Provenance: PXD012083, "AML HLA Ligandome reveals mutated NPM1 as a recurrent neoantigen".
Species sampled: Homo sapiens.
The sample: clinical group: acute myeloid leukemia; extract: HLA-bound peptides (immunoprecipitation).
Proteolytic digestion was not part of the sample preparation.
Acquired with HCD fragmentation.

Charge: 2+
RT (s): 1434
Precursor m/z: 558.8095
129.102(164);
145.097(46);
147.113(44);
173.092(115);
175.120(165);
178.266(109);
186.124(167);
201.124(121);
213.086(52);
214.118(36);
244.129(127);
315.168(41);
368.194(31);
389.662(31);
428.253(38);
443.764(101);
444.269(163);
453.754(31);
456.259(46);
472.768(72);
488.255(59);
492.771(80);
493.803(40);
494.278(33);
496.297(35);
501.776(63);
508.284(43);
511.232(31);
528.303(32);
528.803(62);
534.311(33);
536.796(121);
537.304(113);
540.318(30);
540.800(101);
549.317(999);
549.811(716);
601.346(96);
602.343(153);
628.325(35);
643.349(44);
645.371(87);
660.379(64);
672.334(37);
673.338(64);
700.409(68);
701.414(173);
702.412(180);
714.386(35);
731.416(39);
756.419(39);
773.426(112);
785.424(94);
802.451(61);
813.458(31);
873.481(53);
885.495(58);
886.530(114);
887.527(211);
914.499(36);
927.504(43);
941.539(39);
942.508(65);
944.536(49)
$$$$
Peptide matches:
1) TAAAAASIRER	99%
Theoretical neutral mass: 1115.6047 Da
Precursor error: -0.2 ppm
Backbone bonds with an ion: 8 of 10
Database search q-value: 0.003
Protein's organism: Homo sapiens
Measured neutral mass: 1115.604 Da
Explained peaks: 145.097 a_2; 173.092 b_2; 175.120 y_1; 214.118 int(AAA); 244.129 b_3; 315.168 b_4; 368.194 b_5-18; 472.768 y_9^2; 508.284 y_10^2; 549.811 parent-18^2; 643.349 y_5-17; 660.379 y_5; 714.386 y_6-17; 731.416 y_6; 785.424 y_7-17; 802.451 y_7; 813.458 b_9; 873.481 y_8; 927.504 y_9-17; 942.508 b_10; 944.536 y_9